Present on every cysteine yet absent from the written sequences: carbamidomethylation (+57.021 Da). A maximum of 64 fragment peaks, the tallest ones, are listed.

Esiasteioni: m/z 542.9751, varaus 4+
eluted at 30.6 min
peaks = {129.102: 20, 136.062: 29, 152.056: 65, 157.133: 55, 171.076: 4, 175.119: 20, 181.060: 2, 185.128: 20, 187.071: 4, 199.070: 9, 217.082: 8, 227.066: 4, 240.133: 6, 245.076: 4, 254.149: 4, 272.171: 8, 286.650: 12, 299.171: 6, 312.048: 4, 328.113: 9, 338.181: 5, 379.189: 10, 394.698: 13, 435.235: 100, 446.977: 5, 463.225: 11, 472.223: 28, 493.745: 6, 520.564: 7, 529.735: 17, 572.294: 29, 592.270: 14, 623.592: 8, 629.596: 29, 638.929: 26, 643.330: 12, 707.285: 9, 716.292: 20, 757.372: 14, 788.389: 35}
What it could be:
* ALS(+79.97)EEKDEEDGENAHPYR	0.99
PTMs: phosphorylation on S3
Theoretical neutral mass: 2167.8695 Da
Matched intensity: 55%
Protein match: SAM domain-containing protein SAMSN-1 (SAMSN1, Q9NSI8)
Protein's organism: Homo sapiens
Interpreted peaks: 157.133 is a2, 175.119 is y1, 185.128 is b2, 187.071 is int GE, 217.082 is int DE-CO, 227.066 is int DE-H2O, 245.076 is int DE, 254.149 is b3-H3PO4, 286.650 is y4^2, 338.181 is y2, 379.189 is y6^2, 435.235 is y3, 472.223 is y8^2, 520.564 is y13^3, 529.735 is y9^2, 572.294 is y4, 643.330 is y5, 707.285 is y12-H2O^2, 716.292 is y12^2, 757.372 is y6
Looks chimeric with: IANPVEGSSGR/2 at m/z 543.78, with 299.171 is b3, 463.225 is y5, 592.270 is y6, 788.389 is y8

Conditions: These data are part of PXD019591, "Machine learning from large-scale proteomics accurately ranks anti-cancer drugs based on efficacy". Taxonomy: Homo sapiens. Proteins were proteolysed with trypsin. Acquired on Q Exactive Plus.